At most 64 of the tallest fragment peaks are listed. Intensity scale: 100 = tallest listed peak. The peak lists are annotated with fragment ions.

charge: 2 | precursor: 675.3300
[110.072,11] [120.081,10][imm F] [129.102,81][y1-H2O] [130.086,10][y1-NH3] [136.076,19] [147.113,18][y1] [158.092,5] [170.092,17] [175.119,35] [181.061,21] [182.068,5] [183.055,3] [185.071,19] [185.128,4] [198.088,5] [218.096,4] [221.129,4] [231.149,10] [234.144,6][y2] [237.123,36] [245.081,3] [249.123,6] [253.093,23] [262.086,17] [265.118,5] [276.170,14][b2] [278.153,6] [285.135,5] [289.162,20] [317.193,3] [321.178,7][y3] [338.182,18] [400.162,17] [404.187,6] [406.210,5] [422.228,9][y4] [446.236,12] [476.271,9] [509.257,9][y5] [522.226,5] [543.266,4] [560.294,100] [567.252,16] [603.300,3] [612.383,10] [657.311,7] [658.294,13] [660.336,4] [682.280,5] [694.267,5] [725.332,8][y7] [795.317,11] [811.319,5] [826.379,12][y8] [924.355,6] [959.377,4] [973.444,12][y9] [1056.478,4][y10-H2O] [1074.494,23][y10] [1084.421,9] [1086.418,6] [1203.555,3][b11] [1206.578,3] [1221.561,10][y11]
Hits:
#1 KFTFTSESTSSK (99%)
Modifications: none; Molecular formula: C59H92N14O22; Explained intensity: 29%; Bond coverage: 10 of 11; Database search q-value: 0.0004; Termini: one end was not made by the enzyme

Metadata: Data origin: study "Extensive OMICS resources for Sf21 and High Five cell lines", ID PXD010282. Species in the dataset: Spodoptera frugiperda and Trichoplusia ni. Sample details: strain: Sf21; material: cells; extract: tryptic peptides, high pH reversed-phase prefractionated; method: MaxQuant Andromeda peak list, HCD FTMS. Proteolysis was carried out with trypsin. Where isotope peaks gave a fragment's charge, it was converted to its singly charged m/z.